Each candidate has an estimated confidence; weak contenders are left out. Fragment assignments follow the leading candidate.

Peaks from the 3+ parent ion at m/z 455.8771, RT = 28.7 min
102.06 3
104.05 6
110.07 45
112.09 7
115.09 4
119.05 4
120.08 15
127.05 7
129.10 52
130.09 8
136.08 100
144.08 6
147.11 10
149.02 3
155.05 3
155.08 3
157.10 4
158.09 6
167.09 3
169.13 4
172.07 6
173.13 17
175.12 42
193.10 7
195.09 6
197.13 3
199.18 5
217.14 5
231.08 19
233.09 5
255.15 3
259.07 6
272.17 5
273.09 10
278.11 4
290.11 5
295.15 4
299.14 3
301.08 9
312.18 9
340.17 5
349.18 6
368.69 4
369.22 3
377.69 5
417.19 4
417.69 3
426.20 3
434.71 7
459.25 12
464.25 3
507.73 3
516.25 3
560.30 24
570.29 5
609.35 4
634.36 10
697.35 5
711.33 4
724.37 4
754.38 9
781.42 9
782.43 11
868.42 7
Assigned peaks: 175.12: y1, 312.18: y2, 459.25: y3, 560.30: y4, 697.35: y5, 349.18: y5^2, 754.38: y6, 377.69: y6^2, 868.42: y7, 434.71: y7^2, 516.25: y8^2, 172.07: b2, 158.09: y1-NH3, 295.15: y2-NH3, 340.17: y5-H2O^2, 368.69: y6-H2O^2, 426.20: y7-NH3^2, 507.73: y8-NH3^2, 155.05: b2-NH3, 144.08: a2, 167.09: int(GH-CO), 195.09: int(GH), 278.11: int(YN), 110.07: Imm-H, 112.09: Imm-R-NH3, 120.08: Imm-F, 136.08: Imm-Y
What it could be:
1. NGYYNGHTFHR (prob. 99%)
Modifications: none | Formula: C61H80N20O17 | Explained intensity: 56% | Protein: Peptidylprolyl isomerase domain and WD repeat-containing protein 1 (PPWD1, Q96BP3) | Position in protein: 525-535 | Species: Homo sapiens | Neutral mass: 1364.609 Da

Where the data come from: The specimen is from Homo sapiens. Conditions of this sample: treatment: bait: dsDNA with 8-oxo-riboG. Cleavage enzyme: trypsin. Mass spectrometer: Q Exactive. Fragmentation method: HCD.